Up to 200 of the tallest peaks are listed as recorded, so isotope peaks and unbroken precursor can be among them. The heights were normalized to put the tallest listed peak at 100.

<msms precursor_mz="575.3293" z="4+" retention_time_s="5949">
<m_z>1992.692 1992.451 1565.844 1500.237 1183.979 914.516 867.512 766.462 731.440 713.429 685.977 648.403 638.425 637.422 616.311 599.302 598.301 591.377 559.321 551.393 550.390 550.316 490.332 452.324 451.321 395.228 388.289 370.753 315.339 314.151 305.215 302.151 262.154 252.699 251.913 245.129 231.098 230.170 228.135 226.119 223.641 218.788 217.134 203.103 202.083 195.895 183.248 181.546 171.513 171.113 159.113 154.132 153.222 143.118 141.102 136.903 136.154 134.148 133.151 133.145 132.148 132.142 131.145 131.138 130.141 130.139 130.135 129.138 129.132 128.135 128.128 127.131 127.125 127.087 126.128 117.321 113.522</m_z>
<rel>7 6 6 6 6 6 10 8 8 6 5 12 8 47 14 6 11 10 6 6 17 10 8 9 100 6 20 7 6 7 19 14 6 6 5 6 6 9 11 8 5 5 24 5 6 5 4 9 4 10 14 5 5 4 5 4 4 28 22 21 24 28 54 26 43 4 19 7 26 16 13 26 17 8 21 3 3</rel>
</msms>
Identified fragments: y1 = 451.321, y2 = 550.390, y3 = 637.422, y4 = 766.462, y5 = 867.512, b2 = 171.113, b3 = 228.135, b7 = 616.311, b7-H2O = 598.301, a2 = 143.118, internal GGS = 202.083, internal TE-CO = 203.103, internal PF-CO = 217.134, internal GPA = 226.119, internal TE = 231.098, internal PF = 245.129, internal PFG = 302.151, internal GK[TMTpro] = 490.332, internal TGK[TMTpro] = 591.377, internal GTGK[TMTpro] = 648.403, tag ion = 305.215, reporter = 126.128, reporter = 127.125, reporter = 127.131, reporter = 128.128, reporter = 128.135, reporter = 129.132, reporter = 129.138, reporter = 130.135, reporter = 130.139, reporter = 130.141, reporter = 131.138, reporter = 131.145, reporter = 132.142, reporter = 132.148, reporter = 133.145, reporter = 133.151, reporter = 134.148, y1 13C = 452.324, y2 13C = 551.393, b7-H2O 13C = 599.302, y3 13C = 638.425
Interpretation: LGGSPFGPAGTGK[TMTpro]TESVK[TMTpro] 0.90
PTMs: a TMTpro tag on K13 and a TMTpro tag on K18
Molecular formula: C90[13C]14H170N22[15N]4O31
Theoretical neutral mass: 2297.2876 Da
Intensity explained: 77%
Cleavages seen: 8 of 17
Taxon: Mus musculus
Neutral mass: 2297.288 Da
Residues the ladder does not order: L1-G2, S4-G7, P8-K13

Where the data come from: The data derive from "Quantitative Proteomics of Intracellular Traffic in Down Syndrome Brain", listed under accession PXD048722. The sample analysed here came from Mus musculus. The peptides come from proteins digested with trypsin. The data come from Orbitrap Fusion.